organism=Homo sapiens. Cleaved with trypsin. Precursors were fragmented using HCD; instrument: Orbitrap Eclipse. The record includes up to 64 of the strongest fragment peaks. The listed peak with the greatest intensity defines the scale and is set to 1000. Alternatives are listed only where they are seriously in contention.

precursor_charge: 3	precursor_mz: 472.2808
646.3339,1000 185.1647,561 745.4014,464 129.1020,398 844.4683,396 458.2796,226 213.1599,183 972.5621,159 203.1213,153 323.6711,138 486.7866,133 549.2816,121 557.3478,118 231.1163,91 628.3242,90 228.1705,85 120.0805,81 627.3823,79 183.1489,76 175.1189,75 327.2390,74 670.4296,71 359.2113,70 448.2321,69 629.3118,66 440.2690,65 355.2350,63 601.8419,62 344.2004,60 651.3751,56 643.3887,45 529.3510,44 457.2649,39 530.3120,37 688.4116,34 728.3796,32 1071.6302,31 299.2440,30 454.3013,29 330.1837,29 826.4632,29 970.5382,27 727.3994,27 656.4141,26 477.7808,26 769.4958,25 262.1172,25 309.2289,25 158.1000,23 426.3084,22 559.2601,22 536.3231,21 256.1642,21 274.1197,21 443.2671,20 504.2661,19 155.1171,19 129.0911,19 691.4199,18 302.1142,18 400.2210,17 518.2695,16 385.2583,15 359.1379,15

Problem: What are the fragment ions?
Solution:
m/z 646.3339: y5
m/z 185.1647: a2
m/z 745.4014: y6
m/z 844.4683: y7
m/z 458.2796: internal-VMVK
m/z 213.1599: b2
m/z 972.5621: y8
m/z 203.1213: internal-VM-CO
m/z 323.6711: y5^2
m/z 486.7866: y8^2
m/z 549.2816: y4
m/z 231.1163: internal-VM
m/z 628.3242: y5-H2O
m/z 228.1705: internal-VK
m/z 175.1189: y1
m/z 327.2390: internal-VKV
m/z 670.4296: b6
m/z 359.2113: internal-MVK
m/z 448.2321: y3
m/z 629.3118: y5-NH3
m/z 601.8419: y10^2
m/z 344.2004: b3
m/z 651.3751: y11^2
m/z 728.3796: y6-NH3
m/z 1071.6302: y9
m/z 330.1837: internal-VMV
m/z 826.4632: y7-H2O
m/z 727.3994: y6-H2O
m/z 477.7808: y8-H2O^2
m/z 769.4958: b7
m/z 426.3084: internal-VKVV
m/z 536.3231: y9^2
m/z 274.1197: internal-C(cam)L
m/z 443.2671: b4
m/z 385.2583: b7^2
m/z 359.1379: internal-PTC(cam)

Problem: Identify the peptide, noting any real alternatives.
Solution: {"LVMVKVVPTC(cam)LR": "99%"}

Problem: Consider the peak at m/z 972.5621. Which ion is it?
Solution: That's y8 at m/z 972.5621, in other words the last 8 residues (KVVPTCLR), charge 1+.

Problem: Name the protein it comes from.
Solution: Interferon regulatory factor 3 (IRF3, Q14653), residues 362 to 373.

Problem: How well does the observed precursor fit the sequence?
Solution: The expected m/z is 472.2806, making the error +0.4 ppm.

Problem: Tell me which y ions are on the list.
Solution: y1, y3, y4, y5, y6, y7, y8, y9, y10 and y11.